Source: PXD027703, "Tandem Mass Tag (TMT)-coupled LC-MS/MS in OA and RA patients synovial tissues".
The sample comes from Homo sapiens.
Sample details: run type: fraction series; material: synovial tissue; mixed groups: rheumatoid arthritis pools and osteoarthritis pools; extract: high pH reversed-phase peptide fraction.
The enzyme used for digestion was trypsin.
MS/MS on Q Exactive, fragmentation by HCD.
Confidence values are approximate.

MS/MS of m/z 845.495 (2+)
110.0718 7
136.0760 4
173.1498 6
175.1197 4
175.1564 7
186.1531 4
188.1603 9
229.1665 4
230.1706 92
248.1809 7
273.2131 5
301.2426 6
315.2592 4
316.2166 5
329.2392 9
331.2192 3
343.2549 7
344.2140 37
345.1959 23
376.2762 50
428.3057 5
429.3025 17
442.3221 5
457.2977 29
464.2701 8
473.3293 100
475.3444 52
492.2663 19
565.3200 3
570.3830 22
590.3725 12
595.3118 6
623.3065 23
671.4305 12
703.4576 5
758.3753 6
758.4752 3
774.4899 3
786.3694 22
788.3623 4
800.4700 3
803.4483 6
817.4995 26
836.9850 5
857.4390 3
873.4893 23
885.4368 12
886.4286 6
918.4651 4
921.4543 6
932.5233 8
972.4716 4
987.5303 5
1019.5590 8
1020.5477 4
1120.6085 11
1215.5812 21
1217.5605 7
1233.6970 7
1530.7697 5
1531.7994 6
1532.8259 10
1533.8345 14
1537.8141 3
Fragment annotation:
tag ion	230.1706
a1	316.2166
b1	344.2140
y1	376.2762
a2	429.3025
b2	457.2977
y2	475.3444
b3	570.3830
y3	590.3725
b4	671.4305
y4	703.4576
y5-17	800.4700
y5	817.4995
p-17^2+	836.9850
b6	873.4893
y6	932.5233
b7	987.5303
y7	1019.5590
y8	1120.6085
y9	1233.6970
Possible identities:
  [+229.1629]-NILTSN[+0.9840]NIDVK[+229.1629] (confidence 99%)
Calculated mass: 1688.9714 Da; Share of listed intensity explained: 50%; Cleavages seen: 10 of 10; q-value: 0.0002; Measured neutral mass: 1688.975 Da; Order taken from the database: none